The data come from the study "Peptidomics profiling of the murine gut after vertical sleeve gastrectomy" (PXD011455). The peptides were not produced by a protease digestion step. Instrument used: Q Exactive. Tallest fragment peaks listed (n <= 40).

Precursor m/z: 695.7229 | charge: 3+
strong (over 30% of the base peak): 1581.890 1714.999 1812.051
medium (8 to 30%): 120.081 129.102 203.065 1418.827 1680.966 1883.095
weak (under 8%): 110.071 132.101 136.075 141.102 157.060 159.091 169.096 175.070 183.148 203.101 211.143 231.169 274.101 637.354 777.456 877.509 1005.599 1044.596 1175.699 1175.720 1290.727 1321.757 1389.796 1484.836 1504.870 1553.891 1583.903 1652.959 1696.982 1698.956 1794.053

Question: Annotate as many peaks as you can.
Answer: 132.101 (y(1)) | 231.169 (y(2)) | 877.509 (y(7)) | 1005.599 (y(8)) | 1175.720 (y(10)) | 1290.727 (y(11)) | 1504.870 (y(13)) | 1714.999 (y(15)) | 1812.051 (y(16)) | 1883.095 (y(17)) | 203.065 (b(2)) | 274.101 (b(3)) | 637.354 (y(11)-17(2+)) | 1696.982 (y(15)-18) | 1794.053 (y(16)-18) | 175.070 (a(2)) | 141.102 (internal AP-28) | 169.096 (internal AP) | 183.148 (internal PL-28) | 211.143 (internal PL) | 136.075 (immonium Y)

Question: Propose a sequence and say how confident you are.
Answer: SDAPPLTLDGIKDRVLYVL
Assignment confidence: 99%